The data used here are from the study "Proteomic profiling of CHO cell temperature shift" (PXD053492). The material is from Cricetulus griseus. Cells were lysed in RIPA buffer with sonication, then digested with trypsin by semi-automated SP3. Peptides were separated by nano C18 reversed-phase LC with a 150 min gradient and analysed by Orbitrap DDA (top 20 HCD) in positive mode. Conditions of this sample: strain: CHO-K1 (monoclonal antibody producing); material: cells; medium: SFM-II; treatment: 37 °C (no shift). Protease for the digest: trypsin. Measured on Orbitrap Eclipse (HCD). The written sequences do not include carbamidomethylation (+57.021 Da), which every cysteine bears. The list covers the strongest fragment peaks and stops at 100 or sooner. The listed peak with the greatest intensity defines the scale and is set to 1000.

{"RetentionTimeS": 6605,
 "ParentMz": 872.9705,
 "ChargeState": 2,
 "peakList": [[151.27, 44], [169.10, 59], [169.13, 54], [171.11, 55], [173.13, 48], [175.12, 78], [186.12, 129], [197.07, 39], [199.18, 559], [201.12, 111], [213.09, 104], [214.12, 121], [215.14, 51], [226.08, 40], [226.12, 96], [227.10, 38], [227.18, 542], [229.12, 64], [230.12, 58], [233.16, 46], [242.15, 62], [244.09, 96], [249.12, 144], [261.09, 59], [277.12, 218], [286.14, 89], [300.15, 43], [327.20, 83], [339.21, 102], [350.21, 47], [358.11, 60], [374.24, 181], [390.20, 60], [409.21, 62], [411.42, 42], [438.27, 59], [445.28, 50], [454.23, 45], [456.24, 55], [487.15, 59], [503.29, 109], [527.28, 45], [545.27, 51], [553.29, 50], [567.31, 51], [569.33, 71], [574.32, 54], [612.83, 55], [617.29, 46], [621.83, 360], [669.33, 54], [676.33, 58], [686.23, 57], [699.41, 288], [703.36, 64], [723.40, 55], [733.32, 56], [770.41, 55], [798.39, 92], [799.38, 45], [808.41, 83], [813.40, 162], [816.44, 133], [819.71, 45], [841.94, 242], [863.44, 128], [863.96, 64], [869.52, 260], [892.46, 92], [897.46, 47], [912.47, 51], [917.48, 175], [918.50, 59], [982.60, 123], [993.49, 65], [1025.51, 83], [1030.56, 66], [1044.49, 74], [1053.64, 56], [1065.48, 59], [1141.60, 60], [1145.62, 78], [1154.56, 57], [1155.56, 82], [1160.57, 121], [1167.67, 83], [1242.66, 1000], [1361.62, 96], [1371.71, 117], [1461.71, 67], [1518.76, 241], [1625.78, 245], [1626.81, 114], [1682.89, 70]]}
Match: LIFEPDLTLEEVQAK
Estimated confidence: very high
Elemental formula: C80H129N17O26
Monoisotopic mass: 1743.9295 Da
Order taken from the database: V12-K15
Ions assigned: a2 199.18; y2-NH3 201.12; b2 227.18; b3 374.24; internal IFE 390.20; y4 445.28; b4 503.29; y5 574.32; y11-H2O(2+) 612.83; y11(2+) 621.83; y6 703.36; y7 816.44; parent-H2O(2+) 863.96; y8 917.48; y9 1030.56; y10 1145.62; y11 1242.66; y12 1371.71; y13 1518.76